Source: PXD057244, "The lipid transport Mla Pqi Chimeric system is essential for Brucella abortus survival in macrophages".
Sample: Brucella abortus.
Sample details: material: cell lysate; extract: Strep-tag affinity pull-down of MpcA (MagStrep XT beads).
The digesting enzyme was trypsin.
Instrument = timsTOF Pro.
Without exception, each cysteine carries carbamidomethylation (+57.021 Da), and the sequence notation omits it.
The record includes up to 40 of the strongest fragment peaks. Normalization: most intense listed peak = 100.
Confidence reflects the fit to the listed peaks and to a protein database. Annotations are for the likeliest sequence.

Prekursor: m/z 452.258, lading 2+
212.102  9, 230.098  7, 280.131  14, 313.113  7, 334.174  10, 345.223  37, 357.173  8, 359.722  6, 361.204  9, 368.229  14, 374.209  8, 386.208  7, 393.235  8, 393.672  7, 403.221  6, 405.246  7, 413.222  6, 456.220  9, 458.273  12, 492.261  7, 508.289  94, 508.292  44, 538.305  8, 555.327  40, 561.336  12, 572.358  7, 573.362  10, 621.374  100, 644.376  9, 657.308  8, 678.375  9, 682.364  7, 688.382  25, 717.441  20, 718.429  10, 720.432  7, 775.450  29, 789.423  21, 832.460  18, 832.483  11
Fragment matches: {"345.223": "y3", "508.289": "y4", "621.374": "y5", "718.429": "y6", "359.722": "y6^2", "775.450": "y7", "832.460": "y8", "212.102": "int GGP", "334.174": "int YLG", "374.209": "int PLY"}
Matches:
1) AGGPLYLGR, 99%
Modifications: none
Monoisotopic mass: 902.4974 Da
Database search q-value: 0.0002
From protein: Bifunctional protein PutA (BruAb2_0509, Q578K6)
Location: 1016-1024
Protein's organism: Brucella abortus
Precursor neutral mass: 902.501 Da
Residues the ladder does not order: L7-R9